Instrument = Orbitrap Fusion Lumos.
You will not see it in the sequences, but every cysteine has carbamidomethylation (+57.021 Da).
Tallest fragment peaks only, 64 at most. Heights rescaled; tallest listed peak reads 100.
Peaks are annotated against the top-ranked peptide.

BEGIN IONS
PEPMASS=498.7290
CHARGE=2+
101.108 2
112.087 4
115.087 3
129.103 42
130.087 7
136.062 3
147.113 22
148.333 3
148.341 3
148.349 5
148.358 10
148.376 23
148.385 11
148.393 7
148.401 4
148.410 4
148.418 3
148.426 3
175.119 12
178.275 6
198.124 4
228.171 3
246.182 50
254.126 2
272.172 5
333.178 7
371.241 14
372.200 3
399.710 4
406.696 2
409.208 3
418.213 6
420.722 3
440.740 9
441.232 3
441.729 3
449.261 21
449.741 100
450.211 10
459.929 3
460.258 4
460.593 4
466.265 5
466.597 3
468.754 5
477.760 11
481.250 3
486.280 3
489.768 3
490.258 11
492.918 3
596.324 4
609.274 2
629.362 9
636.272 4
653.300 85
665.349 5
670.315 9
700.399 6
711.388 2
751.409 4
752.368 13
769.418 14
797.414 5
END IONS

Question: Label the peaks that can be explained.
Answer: 101.11: Imm-K | 112.09: Imm-R-NH3 | 129.10: y1-H2O | 130.09: y1-NH3 | 147.11: y1 | 228.17: y2-H2O | 246.18: y2 | 254.13: b2-NH3 | 372.20: b3 | 449.74: parent-H3PO4^2 | 636.27: b5 | 653.30: b6-H3PO4 | 752.37: b7-H3PO4

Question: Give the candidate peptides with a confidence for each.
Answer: NRTPS(+79.97)DVK
Estimated confidence: 85%
Runners-up: NRT(+79.97)PSDVK [10%]